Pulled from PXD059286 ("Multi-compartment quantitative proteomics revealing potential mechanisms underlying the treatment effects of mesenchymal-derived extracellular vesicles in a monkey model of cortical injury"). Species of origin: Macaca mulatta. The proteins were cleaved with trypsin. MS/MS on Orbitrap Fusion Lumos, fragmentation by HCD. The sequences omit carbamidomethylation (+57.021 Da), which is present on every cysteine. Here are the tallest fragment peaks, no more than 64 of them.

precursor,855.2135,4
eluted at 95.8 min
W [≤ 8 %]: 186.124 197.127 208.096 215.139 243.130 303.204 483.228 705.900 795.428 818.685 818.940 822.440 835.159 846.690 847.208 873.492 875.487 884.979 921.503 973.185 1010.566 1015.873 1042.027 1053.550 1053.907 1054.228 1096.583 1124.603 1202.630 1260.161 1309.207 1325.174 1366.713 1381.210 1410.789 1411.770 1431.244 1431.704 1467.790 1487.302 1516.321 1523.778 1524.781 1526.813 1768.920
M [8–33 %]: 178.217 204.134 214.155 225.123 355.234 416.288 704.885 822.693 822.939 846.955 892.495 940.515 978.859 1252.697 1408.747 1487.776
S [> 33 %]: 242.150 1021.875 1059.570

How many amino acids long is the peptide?
Length: 32 residues.

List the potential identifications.
  IQIEDGSGDAVLSRKVLLDGVQNPRPEDLVGK (99%)

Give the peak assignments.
[(242.150, "b2"), (1059.570, "y30+++"), (1021.875, "y29+++"), (204.134, "y2"), (940.515, "y27+++"), (225.123, "b2-NH3"), (978.859, "y28+++"), (704.885, "y13++"), (355.234, "b3"), (214.155, "a2"), (416.288, "y4"), (892.495, "y25+++"), (1408.747, "y13"), (1010.566, "y9"), (835.159, "y23+++"), (818.940, "y15++"), (921.503, "y26+++"), (1467.790, "y28++"), (1124.603, "y10"), (303.204, "y3"), (186.124, "y2-H2O"), (1524.781, "y14 iso1"), (873.492, "y24+++"), (1523.778, "y14"), (875.487, "y16++")]

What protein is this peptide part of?
Complement C3 (C3, H9EXI6), residues 291 to 322 (not unique: other genes encoding it, 1).

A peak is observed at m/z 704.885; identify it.
The peak at m/z 704.885 is assigned to y13++, which represents the last 13 residues (GVQNPRPEDLVGK), charge 2+.

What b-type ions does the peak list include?
b2 and b3.

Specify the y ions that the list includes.
y2, y3, y4, y9, y10, y13, y14, y15, y16, y23, y24, y25, y26, y27, y28, y29 and y30.